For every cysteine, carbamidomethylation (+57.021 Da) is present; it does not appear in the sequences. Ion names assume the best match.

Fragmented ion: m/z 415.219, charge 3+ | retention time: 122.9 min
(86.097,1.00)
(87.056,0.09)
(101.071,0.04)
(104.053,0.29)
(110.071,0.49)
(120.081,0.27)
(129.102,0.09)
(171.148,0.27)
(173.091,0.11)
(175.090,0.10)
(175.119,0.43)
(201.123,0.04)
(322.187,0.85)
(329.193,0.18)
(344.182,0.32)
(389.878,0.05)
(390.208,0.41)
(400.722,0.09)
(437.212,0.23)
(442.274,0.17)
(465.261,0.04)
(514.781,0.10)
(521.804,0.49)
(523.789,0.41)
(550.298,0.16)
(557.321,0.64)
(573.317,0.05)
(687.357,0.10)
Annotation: 175.119 -> y1 | 322.187 -> y2 | 437.212 -> y3 | 550.298 -> y4 | 687.357 -> y5 | 344.182 -> y5++ | 400.722 -> y6++ | 514.781 -> y8++ | 87.056 -> a2 | 86.097 -> Imm-L/I | 110.071 -> Imm-H | 120.081 -> Imm-F
Candidate: GGTEVIHIN(+0.98)FR - 0.99
Theoretical neutral mass: 1242.6357 Da
Intensity explained: 55%
Backbone bonds with an ion: 7 of 10
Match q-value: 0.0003
Protein: Acetolactate synthase (PP_1157, Q877U6)
Taxon: Pseudomonas putida
Observed mass: 1242.635 Da

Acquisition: In terms of species, the sample is from Pseudomonas putida KT2440. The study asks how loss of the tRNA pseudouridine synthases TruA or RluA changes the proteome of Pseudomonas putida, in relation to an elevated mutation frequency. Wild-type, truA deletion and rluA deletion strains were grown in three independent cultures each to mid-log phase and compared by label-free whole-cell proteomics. Conditions of this sample: strain: PaW85 (KT2440 isogenic); material: whole cells; genotype: wild type; medium: M9 glucose + casamino acids; time: mid-log phase. The digest was prepared with trypsin. The instrument in this experiment was LTQ Orbitrap XL.